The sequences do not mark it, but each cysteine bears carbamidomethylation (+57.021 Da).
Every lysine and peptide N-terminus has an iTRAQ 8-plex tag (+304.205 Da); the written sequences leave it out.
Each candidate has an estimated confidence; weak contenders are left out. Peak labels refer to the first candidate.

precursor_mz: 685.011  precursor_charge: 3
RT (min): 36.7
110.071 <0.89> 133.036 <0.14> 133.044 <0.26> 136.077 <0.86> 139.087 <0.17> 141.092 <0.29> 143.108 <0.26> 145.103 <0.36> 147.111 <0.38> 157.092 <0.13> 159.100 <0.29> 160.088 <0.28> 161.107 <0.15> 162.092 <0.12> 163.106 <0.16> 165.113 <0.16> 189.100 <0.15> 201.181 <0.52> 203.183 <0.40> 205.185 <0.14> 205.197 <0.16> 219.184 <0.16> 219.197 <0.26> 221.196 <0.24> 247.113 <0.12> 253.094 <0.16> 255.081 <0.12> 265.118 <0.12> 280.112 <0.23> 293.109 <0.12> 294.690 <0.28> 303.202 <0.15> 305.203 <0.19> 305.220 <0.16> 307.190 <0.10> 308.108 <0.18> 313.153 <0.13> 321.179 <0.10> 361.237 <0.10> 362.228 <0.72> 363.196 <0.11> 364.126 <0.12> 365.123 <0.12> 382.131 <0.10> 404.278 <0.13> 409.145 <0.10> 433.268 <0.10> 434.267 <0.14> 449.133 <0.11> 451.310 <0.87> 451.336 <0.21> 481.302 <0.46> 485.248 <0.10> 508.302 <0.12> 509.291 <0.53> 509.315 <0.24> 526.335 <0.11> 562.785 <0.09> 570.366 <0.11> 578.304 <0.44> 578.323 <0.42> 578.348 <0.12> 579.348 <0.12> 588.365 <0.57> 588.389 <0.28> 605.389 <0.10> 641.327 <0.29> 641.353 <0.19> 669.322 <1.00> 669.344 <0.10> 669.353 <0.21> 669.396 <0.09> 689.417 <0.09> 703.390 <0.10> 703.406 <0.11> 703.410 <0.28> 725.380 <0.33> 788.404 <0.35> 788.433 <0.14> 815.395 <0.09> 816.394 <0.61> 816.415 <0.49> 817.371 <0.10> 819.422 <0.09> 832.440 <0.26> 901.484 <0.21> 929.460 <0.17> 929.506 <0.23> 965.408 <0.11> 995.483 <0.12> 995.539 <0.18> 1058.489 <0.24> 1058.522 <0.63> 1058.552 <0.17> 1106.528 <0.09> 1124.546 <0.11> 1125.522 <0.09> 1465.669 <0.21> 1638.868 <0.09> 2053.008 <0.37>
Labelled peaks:
mz,ion
451.310,y1
588.389,y2
294.690,y2++
703.406,y3
832.440,y4
995.483,y5
1124.546,y6
562.785,y6++
362.228,b1
509.291,b2
669.322,b3
816.394,b4
1058.522,b6
1465.669,b9
570.366,y2-H2O
1106.528,y6-H2O
481.302,a2
641.327,a3
788.404,a4
2053.008,p
364.126,internal EDH-H2O
382.131,internal EDH
110.071,Imm-H
136.077,Imm-Y
Ranked matches:
1. GFCFLEYEDHK: secure
Modifications: only the fixed ones
Backbone bonds with an ion: 10 of 10
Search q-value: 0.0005

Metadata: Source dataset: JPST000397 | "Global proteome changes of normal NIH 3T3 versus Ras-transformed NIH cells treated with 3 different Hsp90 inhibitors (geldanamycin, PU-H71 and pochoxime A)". Origin (species): Mus musculus. Recorded for this sample: material: cultured fibroblast cells; time: 24 h treatment; medium: DMEM with 10% fetal bovine serum; mixed in run: normal NIH-3T3 and Ras-transformed NIH-3T3 cells treated with vehicle (DMSO), geldanamycin, PU-H71 or pochoxime A. Proteins were cut into peptides with trypsin. Analysis was carried out on TripleTOF 5600.